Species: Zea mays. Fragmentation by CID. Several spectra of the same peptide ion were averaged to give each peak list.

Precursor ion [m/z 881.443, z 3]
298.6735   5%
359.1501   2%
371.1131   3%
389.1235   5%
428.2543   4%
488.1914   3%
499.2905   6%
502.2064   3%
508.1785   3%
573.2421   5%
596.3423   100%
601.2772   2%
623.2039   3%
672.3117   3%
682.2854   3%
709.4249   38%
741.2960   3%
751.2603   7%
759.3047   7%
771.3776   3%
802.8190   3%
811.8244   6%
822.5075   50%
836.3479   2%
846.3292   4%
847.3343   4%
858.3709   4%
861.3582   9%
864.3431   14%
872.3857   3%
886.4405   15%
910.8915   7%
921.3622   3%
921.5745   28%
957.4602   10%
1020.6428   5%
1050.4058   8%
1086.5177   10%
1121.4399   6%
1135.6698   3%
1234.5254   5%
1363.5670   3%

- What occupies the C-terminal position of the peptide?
  Arginine (R)

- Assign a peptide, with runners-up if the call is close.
  1. GFMGDDQLGEALEGSDVVIIPAGVPR | 99%

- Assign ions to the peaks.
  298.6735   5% y6 2+
359.1501   2% internal GSDV
371.1131   3% n/a
389.1235   5% internal EGSD
428.2543   4% y4
488.1914   3% n/a
499.2905   6% y5
502.2064   3% n/a
508.1785   3% b5
573.2421   5% n/a
596.3423   100% y6
601.2772   2% n/a
623.2039   3% b6
672.3117   3% n/a
682.2854   3% n/a
709.4249   38% y7
741.2960   3% n/a
751.2603   7% b7
759.3047   7% n/a
771.3776   3% n/a
802.8190   3% n/a
811.8244   6% n/a
822.5075   50% y8
836.3479   2% a8
846.3292   4% b8-H2O
847.3343   4% b8-H2O M+1
858.3709   4% n/a
861.3582   9% n/a
864.3431   14% b8
872.3857   3% n/a
886.4405   15% n/a
910.8915   7% n/a
921.3622   3% b9
921.5745   28% y9
957.4602   10% n/a
1020.6428   5% y10
1050.4058   8% b10
1086.5177   10% n/a
1121.4399   6% b11
1135.6698   3% y11
1234.5254   5% b12
1363.5670   3% b13

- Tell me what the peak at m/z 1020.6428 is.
  The ion observed at m/z 1020.6428 is y10. It represents the last 10 residues (VVIIPAGVPR), charge 1+.

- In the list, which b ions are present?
  b5, b6, b7, b8, b9, b10, b11, b12 and b13.